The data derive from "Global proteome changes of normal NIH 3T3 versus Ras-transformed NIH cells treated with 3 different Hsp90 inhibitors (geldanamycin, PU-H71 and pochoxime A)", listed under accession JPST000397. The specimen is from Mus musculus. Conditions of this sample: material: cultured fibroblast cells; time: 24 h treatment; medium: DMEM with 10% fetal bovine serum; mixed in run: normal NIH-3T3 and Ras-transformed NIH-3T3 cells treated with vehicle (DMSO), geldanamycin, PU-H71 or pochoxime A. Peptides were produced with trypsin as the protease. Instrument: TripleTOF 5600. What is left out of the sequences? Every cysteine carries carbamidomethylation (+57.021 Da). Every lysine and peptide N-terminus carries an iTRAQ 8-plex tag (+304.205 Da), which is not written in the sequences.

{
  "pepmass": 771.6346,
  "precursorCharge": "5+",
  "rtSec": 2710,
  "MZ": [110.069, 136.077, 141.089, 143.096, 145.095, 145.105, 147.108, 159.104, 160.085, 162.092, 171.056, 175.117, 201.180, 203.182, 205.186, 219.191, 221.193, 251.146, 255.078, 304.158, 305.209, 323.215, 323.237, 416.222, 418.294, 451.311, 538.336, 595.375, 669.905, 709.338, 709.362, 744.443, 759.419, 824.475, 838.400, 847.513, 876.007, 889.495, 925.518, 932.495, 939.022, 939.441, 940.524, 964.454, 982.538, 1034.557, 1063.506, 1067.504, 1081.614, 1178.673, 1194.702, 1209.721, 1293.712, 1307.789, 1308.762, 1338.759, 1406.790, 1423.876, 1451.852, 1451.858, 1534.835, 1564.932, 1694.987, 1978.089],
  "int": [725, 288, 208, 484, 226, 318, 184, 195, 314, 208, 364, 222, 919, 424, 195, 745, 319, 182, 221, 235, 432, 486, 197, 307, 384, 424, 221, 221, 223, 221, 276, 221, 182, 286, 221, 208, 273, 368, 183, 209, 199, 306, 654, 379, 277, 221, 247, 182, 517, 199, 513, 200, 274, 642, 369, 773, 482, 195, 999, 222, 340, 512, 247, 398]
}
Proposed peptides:
1. IKEETEIIEGEVVEIQIDRPATGTGSK | very strong, 99%
Modified residues: only the fixed ones
Matched intensity: 29%
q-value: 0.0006
From protein: RuvB-like 2 (Ruvbl2, Q9WTM5)
Precursor neutral mass: 3853.137 Da
Stretches of unproven order: K2-T5, E9-G10, V12-E14, R19-P20, A21-T22, G23-T24, G25-S26
Peaks accounted for:
cleaved tag 305.209
b1 418.294
y1 451.311
y3 595.375
y12-NH3 2+ 759.419
y13 2+ 824.475
b10 2+ 876.007
y7 925.518
b11 2+ 940.524
b22 3+ 1034.557
y9 1178.673
b5 1209.721
y10 1293.712
b6 1338.759
y11 1406.790
b7 1451.858
y12 1534.835
b8 1564.932